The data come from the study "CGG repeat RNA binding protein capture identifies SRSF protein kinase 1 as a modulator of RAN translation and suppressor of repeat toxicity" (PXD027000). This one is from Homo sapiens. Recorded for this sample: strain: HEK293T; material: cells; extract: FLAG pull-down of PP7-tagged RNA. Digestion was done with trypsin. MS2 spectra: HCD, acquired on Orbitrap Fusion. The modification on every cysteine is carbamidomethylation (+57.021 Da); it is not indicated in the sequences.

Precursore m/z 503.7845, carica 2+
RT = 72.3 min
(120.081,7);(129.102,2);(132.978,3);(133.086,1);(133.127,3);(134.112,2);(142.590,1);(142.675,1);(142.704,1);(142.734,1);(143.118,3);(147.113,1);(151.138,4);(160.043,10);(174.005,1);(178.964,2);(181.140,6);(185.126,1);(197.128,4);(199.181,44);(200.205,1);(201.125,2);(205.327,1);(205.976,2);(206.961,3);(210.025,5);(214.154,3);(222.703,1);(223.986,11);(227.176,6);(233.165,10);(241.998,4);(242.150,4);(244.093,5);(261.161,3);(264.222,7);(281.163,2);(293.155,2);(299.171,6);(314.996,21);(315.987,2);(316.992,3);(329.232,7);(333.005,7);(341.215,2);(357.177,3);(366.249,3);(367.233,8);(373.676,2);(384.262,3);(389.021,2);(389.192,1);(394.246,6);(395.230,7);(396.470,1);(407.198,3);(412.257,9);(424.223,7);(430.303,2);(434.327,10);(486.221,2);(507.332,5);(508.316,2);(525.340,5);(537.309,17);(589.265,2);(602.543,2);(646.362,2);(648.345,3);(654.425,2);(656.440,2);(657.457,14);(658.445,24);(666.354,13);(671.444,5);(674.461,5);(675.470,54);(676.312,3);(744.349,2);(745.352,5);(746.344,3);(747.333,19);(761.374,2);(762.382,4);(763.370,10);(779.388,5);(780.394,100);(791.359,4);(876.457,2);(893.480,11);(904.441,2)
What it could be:
1) LINELNER[Label:13C(6)], firm, 99%
Elemental formula: C36[13C]6H73N13O15 | Precursor mass error: -0.6 ppm | Explained intensity: 38% | Cleavages seen: 6 of 7 | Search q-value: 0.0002 | From protein: RNA-binding motif protein, X-linked 2 (RBMX2, Q9Y388) | Protein positions: 9-16 | Residues whose order the peaks leave open: N6-E7
Identified fragments:
m/z 181.140: y1
m/z 199.181: a2
m/z 227.176: b2
m/z 293.155: y2-NH3
m/z 341.215: b3
m/z 357.177: INE internal
m/z 407.198: y3-NH3
m/z 424.223: y3
m/z 486.221: ELNE internal
m/z 537.309: y4
m/z 648.345: y5-H2O
m/z 666.354: y5
m/z 762.382: y6-H2O
m/z 763.370: y6-NH3
m/z 780.394: y6
m/z 876.457: y7-NH3
m/z 893.480: y7